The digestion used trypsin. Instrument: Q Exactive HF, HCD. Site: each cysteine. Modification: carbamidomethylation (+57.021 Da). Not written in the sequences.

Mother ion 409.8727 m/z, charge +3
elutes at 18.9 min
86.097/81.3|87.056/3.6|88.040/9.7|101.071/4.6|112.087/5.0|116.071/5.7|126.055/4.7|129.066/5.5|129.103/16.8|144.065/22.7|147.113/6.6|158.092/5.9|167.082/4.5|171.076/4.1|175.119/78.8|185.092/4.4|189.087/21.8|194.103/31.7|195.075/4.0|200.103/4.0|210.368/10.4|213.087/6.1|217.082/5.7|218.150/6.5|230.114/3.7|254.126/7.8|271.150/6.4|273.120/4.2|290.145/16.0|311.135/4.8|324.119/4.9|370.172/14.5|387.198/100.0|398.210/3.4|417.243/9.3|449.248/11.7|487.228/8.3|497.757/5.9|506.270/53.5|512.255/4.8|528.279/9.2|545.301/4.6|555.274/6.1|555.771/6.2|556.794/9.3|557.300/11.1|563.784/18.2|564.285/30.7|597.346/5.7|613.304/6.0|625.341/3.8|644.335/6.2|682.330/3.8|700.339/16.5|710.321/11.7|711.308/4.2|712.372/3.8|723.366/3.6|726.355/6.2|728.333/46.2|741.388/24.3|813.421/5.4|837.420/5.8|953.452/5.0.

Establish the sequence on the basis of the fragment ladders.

The precursor at m/z 409.8727, charge 3+, has a neutral mass of 1226.596 Da.

Stepping through the y ions from the C-terminus, beginning from water plus a proton (19.018):
y1 175.119: +156.101 = R
y2 290.145: +115.026 = D
y3 387.198: +97.053 = P
y5 557.300: +170.102 = a gap that may be A + V, or G + L/I (this step gives no order)
y6 644.335: +87.035 = S
y7 741.388: +97.053 = P
Whole peptide (MH+) minus the last y ion: 486.22 = a gap of unknown composition

From the N-terminus, the b series, with one proton (1.007) as its origin:
b2 217.082: +216.075 = a gap that may be D + T, or E + S (this step gives no order)
b4 487.228: +270.146 = a gap that may be N + R (this step gives no order)
b(n) 728.333: +241.105 = a gap of unknown composition

The complement of y 557.300 lies 57.02 from b 728.333: G
The complement of y 387.198 lies 113.08 from b 728.333: L/I

Reading, N- to C-terminus: (216.075 Da)(270.146 Da)PSGLPDR (unresolved stretches are given as masses). L = Leu or Ile.

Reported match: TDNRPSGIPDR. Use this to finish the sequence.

216.075 Da is TD, whose residues add up to 216.075.
270.146 Da is NR, whose residues add up to 270.144.
The whole peptide comes to 1226.600 Da, against 1226.596 measured.

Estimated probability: 99%
Ions assigned: imm. L/I 86.10, imm. N 87.06, imm. D 88.04, imm. R-NH3 112.09, y1-NH3 158.09, internal PS-H2O 167.08, y1 175.12, internal PS 185.09, a2 189.09, y3 2+ 194.10, internal PD 213.09, b2 217.08, internal NR 271.15, y2-NH3 273.12, y2 290.15, y3-NH3 370.17, y3 387.20, y8 2+ 449.25, b4 487.23, y9-NH3 2+ 497.76, y9 2+ 506.27, y10-NH3 2+ 555.27, y10-NH3 2+ isotope 555.77, y5 557.30, y10 2+ 563.78, y6 644.34, a7 700.34, b7-H2O 710.32, b7-NH3 711.31, b7 728.33, y7 741.39